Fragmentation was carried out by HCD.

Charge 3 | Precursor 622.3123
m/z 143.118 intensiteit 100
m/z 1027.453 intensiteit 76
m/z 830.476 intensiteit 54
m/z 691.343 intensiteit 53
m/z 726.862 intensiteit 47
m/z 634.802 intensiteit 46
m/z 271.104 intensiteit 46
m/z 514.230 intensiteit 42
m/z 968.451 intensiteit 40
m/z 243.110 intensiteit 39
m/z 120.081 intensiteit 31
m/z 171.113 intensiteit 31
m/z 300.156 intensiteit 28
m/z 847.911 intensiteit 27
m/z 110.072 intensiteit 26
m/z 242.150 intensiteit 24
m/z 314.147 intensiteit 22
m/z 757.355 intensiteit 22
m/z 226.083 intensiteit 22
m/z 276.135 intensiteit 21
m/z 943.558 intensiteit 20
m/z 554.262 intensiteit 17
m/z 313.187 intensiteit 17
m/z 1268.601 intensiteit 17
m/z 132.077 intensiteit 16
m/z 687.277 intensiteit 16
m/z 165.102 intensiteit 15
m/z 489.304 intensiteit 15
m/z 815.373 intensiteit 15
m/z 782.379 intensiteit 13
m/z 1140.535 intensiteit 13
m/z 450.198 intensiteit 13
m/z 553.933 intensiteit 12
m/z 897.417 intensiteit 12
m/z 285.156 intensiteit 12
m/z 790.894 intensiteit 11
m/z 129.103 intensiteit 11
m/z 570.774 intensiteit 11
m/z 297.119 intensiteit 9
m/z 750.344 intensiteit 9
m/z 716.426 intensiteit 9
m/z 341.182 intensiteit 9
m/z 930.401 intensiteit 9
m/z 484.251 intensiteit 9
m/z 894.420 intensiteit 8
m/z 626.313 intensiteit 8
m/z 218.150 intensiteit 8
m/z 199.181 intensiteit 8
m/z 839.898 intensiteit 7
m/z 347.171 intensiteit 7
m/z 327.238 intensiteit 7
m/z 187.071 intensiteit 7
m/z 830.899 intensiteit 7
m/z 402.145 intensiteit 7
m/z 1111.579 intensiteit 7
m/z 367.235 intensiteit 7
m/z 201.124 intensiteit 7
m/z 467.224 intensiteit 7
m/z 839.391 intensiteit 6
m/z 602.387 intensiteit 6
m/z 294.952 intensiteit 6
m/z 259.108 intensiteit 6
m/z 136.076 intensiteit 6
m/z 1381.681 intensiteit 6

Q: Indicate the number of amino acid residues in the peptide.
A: Length: 18 residues.

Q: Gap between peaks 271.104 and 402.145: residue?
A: For a gap of 131.041, the match is methionine (M), with residue mass 131.040.

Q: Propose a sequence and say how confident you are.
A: GINQALGALPDKGDLMHD
Probability: 0.99

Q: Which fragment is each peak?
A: 110.072 (imm H), 143.118 (a2), 171.113 (b2), 242.150 (ALG internal), 243.110 (NQ internal), 271.104 (y2), 285.156 (b3), 313.187 (QAL internal), 314.147 (NQA internal), 341.182 (PDK internal), 402.145 (y3), 467.224 (b5-NH3), 484.251 (b5), 514.230 (y9^2), 570.774 (y10^2), 626.313 (PDKGDL internal), 634.802 (y12^2), 687.277 (y6), 691.343 (y13^2), 726.862 (y14^2), 782.379 (y15-NH3^2), 790.894 (y15^2), 815.373 (y7), 847.911 (y16^2), 930.401 (y8), 1027.453 (y9), 1140.535 (y10), 1268.601 (y12), 1381.681 (y13)

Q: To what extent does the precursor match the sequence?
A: From the calculated m/z, 622.3122, an error of +0.1 ppm follows.

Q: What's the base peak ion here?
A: The m/z 143.118 peak is a2, meaning the first 2 residues (GI), charge 1+, minus CO.